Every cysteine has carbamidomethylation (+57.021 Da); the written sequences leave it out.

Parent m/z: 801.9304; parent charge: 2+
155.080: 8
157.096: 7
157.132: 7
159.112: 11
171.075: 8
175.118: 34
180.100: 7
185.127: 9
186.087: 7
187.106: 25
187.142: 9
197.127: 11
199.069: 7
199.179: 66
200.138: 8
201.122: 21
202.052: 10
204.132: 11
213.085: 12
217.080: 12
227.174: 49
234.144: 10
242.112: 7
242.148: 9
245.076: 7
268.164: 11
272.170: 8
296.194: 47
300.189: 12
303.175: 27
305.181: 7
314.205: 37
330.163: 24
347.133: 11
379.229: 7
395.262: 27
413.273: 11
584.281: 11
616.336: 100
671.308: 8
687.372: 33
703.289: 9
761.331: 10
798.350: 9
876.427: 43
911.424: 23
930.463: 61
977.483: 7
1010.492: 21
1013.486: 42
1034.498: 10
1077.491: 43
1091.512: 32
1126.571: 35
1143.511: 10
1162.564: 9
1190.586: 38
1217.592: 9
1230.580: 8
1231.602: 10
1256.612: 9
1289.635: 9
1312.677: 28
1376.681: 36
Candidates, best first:
  IISVLM[Oxidation]ENAPGSLSR	0.99
Chemical formula: C68H119N19O23S | Theoretical neutral mass: 1601.8447 Da | Error: +1.0 ppm | Matched intensity: 59% | Bonds covered: 8 of 14 | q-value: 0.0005 | Stretches of unproven order: E7-N8, P10-S14
Fragment ions: {"175.118": "y(1)", "616.336": "y(6)", "687.372": "y(7)", "930.463": "y(9)", "1077.491": "y(10)", "1190.586": "y(11)", "1289.635": "y(12)", "1376.681": "y(13)", "227.174": "b(2)", "314.205": "b(3)", "413.273": "b(4)", "1126.571": "y(11)-CH4SO", "1312.677": "y(13)-CH4SO", "296.194": "b(3)-H2O", "395.262": "b(4)-H2O", "199.179": "a(2)", "155.080": "internal PG", "159.112": "internal SV-CO", "186.087": "internal NA", "187.106": "internal SV", "201.122": "internal IS", "242.112": "internal PGS", "300.189": "internal ISV"}

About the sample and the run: The digesting enzyme was trypsin. Instrument used: Q Exactive. Fragmentation used: HCD.